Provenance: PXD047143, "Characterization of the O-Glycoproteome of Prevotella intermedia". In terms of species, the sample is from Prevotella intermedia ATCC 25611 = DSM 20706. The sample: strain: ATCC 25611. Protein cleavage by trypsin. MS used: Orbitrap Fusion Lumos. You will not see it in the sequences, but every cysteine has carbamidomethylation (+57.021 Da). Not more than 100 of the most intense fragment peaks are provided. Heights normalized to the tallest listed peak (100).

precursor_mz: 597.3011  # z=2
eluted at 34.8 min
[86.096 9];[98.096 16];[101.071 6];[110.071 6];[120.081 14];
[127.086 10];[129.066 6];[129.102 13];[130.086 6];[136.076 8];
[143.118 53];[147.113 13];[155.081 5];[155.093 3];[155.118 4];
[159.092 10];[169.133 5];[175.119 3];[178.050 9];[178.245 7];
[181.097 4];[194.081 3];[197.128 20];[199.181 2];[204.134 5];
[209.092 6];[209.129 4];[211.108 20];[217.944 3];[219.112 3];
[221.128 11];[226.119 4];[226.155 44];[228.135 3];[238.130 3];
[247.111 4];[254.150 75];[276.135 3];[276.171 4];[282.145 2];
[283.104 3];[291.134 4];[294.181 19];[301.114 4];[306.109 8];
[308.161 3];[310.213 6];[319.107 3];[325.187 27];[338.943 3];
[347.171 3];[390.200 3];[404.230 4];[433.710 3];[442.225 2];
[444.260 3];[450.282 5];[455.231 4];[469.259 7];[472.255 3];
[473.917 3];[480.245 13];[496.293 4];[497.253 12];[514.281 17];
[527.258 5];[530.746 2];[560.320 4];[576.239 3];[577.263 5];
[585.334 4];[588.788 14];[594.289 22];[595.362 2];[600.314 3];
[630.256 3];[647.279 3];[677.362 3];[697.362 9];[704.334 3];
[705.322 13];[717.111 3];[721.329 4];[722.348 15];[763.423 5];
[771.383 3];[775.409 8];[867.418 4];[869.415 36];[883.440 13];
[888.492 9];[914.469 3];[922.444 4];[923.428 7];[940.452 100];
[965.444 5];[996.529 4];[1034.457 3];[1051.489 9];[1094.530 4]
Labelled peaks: {"y1": 147.113, "y2": 294.181, "y4": 480.245, "y5": 594.289, "y6": 722.348, "y7": 869.415, "y8": 940.452, "b2": 254.150, "b3": 325.187, "b4": 472.255, "b5": 600.314, "b7": 771.383, "y1-H2O": 129.102, "y1-NH3": 130.086, "y2-H2O": 276.171, "y5-NH3": 577.263, "y6-H2O": 704.334, "y6-NH3": 705.322, "y8-H2O": 922.444, "y8-NH3": 923.428, "y9-NH3": 1051.489, "b3-NH3": 308.161, "b4-NH3": 455.231, "a1": 98.096, "a2": 226.155, "a4": 444.260, "parent-NH3²⁺": 588.788, "internal AF": 219.112, "internal FQ": 276.135, "internal NGE-H2O": 283.104, "internal NGE": 301.114, "internal QAF": 347.171, "imm Q": 101.071, "imm F": 120.081}
Leading candidate: [Delta:H(2)C(2)]-VQAFQNGEFK
Reliability: 85%
Modified residues: an acetaldehyde adduct on the N-terminus
Monoisotopic mass: 1192.5877 Da
Mass error: -0.0 ppm
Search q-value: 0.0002
Protein match: Alkyl hydroperoxide reductase C (ahpC, A0A0H5B3W0)
Protein positions: 14-23
Species: Prevotella intermedia